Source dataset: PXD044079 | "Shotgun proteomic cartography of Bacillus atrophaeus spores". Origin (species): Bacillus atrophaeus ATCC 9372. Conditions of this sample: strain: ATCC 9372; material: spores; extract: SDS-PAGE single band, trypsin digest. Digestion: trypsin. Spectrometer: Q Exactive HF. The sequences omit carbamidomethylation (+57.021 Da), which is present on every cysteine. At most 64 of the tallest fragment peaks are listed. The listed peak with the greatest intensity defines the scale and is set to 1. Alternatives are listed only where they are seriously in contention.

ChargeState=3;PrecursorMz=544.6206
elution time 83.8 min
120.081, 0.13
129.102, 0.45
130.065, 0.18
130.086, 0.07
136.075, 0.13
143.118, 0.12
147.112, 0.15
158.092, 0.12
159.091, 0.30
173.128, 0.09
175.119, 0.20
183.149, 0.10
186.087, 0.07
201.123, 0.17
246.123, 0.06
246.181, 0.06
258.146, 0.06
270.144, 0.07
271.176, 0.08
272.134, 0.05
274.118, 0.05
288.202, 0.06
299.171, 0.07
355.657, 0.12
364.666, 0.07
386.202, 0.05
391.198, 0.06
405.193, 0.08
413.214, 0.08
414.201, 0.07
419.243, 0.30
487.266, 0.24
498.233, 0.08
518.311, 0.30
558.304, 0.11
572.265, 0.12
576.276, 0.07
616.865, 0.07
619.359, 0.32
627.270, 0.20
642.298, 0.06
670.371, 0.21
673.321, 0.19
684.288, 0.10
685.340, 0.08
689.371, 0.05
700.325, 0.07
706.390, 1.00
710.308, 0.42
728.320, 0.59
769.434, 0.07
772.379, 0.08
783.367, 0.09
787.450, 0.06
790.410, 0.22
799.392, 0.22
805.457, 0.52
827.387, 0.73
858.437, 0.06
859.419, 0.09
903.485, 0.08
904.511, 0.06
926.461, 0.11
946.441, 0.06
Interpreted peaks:
706.390  y(6)
827.387  b(7)
728.320  b(6)
805.457  y(7)
710.308  b(6)-H2O
619.359  y(5)
419.243  y(3)
518.311  y(4)
799.392  a(7)
627.270  b(5)
175.119  y(1)
201.123  TV internal
355.657  b(6)-H2O(2+)
158.092  y(1)-NH3
926.461  b(8)
173.128  TV-CO internal
498.233  b(4)
271.176  y(2)-NH3
405.193  b(7)-H2O(2+)
700.325  a(6)
364.666  b(6)(2+)
414.201  b(7)(2+)
787.450  y(7)-H2O
288.202  y(2)
689.371  y(6)-NH3
272.134  b(2)
Peptide candidates: {"DRPEETVVSTVMLR": 0.99}
Formula: C68H118N20O24S
Calculated mass: 1630.8349 Da
Mass error: +3.1 ppm
Cleavages seen: 11 of 13
Organism: Bacillus atrophaeus
Precursor neutral mass: 1630.840 Da
Apparently also in the isolation window: AAKDGEISWDAPWGK [z=3] - y(1) 147.112, b(4) 386.202, y(4) 487.266, y(5) 558.304, b(6) 572.265, b(8) 772.379, y(8) 946.441